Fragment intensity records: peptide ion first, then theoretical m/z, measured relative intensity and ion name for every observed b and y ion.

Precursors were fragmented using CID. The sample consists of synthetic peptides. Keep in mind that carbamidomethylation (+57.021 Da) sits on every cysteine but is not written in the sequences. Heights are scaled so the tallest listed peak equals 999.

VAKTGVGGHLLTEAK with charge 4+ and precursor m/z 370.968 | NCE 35
(171.113 20) "b2"
(200.631 30) "b4^2+"
(218.150 110) "y2"
(278.676 20) "b6^2+"
(307.187 10) "b7^2+"
(337.708 20) "y6^2+"
(342.198 10) "y10^3+"
(345.210 20) "b11^3+"
(404.227 40) "b9^2+"
(406.237 20) "y7^2+"
(421.907 40) "b13^3+"
(437.586 220) "y13^3+"
(448.240 50) "y4"
(457.277 10) "b5"
(460.769 20) "b10^2+"
(461.265 999) "y14^3+"
(463.259 130) "y9^2+"
(512.793 10) "y10^2+"
(517.311 10) "b11^2+"
(541.304 20) "y11^2+"
(561.324 30) "y5"
(567.835 40) "b12^2+"
(591.828 110) "y12^2+"
(632.356 10) "b13^2+"

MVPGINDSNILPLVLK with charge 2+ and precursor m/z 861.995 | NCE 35
(569.402 40) "y5"
(682.486 20) "y6"
(746.940 999) "y14^2+"
(1154.587 30) "b11"
(1225.715 30) "y11"
(1492.873 10) "y14"

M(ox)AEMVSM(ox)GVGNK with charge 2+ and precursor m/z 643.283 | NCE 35
(219.080 130) "b2"
(261.156 50) "y2"
(318.177 290) "y3"
(348.122 260) "b3"
(417.246 80) "y4"
(469.725 30) "y9^2+"
(474.267 180) "y5"
(479.163 230) "b4"
(534.247 60) "y10^2+"
(578.231 430) "b5"
(621.302 220) "y6"
(665.263 40) "b6"
(708.334 999) "y7"
(807.403 440) "y8"
(812.299 90) "b7"
(869.320 50) "b8"
(938.443 490) "y9"
(968.389 370) "b9"
(1025.410 90) "b10"
(1067.486 270) "y10"
(1138.523 60) "y11"
(1139.453 90) "b11"

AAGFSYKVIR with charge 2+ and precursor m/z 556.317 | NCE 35
(175.119 82) "y1"
(200.103 35) "b3"
(288.203 94) "y2"
(339.719 82) "y5^2+"
(347.171 35) "b4"
(383.235 106) "y6^2+"
(387.271 129) "y3"
(412.719 35) "b8^2+"
(434.203 35) "b5"
(456.769 129) "y7^2+"
(469.261 35) "b9^2+"
(485.279 999) "y8^2+"
(515.366 200) "y4"
(520.798 306) "y9^2+"
(597.267 35) "b6"
(678.430 259) "y5"
(725.362 59) "b7"
(765.462 505) "y6"
(824.430 94) "b8"
(912.530 82) "y7"
(937.514 118) "b9"
(969.552 141) "y8"

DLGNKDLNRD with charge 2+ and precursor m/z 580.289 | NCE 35
(229.118 46) "b2"
(286.140 23) "b3"
(290.146 23) "y2"
(400.183 58) "b4"
(404.189 70) "y3"
(437.723 116) "y7^2+"
(466.233 314) "y8^2+"
(513.770 232) "b9^2+"
(517.273 186) "y4"
(522.775 999) "y9^2+"
(528.278 93) "b5"
(632.300 221) "y5"
(643.305 81) "b6"
(756.389 46) "b7"
(760.395 105) "y6"
(870.432 46) "b8"
(874.438 35) "y7"
(931.459 70) "y8"

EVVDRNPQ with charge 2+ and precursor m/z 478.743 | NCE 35
(147.076 42) "y1"
(229.118 146) "b2"
(244.129 999) "y2"
(328.187 83) "b3"
(358.172 83) "y3"
(364.688 541) "y6^2+"
(405.709 229) "b7^2+"
(443.214 62) "b4"
(514.273 187) "y4"
(599.315 42) "b5"
(629.300 458) "y5"
(713.358 250) "b6"
(728.369 458) "y6"

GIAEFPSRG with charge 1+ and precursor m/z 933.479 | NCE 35
(371.193 20) "b4"
(416.225 80) "y4"
(518.261 30) "b5"
(563.294 999) "y5"
(692.336 30) "y6"
(763.373 40) "y7"
(858.447 190) "b8"
(876.457 70) "y8"

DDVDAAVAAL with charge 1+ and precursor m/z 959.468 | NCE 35
(373.245 10) "y4"
(516.194 10) "b5"
(587.231 70) "b6"
(686.299 220) "b7"
(729.414 110) "y8"
(757.336 340) "b8"
(828.373 999) "b9"

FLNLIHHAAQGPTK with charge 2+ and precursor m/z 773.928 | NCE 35
(261.160 40) "b2"
(345.213 40) "y3"
(375.203 250) "b3"
(402.235 150) "y4"
(405.217 20) "y8^2+"
(438.248 10) "b7^2+"
(473.767 30) "b8^2+"
(488.287 200) "b4"
(530.293 100) "y5"
(573.314 90) "b10^2+"
(586.830 40) "y11^2+"
(601.330 340) "y6"
(601.825 120) "b11^2+"
(643.852 210) "y12^2+"
(650.352 20) "b12^2+"
(672.367 270) "y7"
(700.394 130) "y13^2+"
(738.430 300) "b6"
(809.426 470) "y8"
(875.489 120) "b7"
(946.485 999) "y9"
(1017.563 160) "b9"
(1059.569 260) "y10"
(1145.621 200) "b10"
(1172.653 50) "y11"
(1202.643 70) "b11"
(1286.696 40) "y12"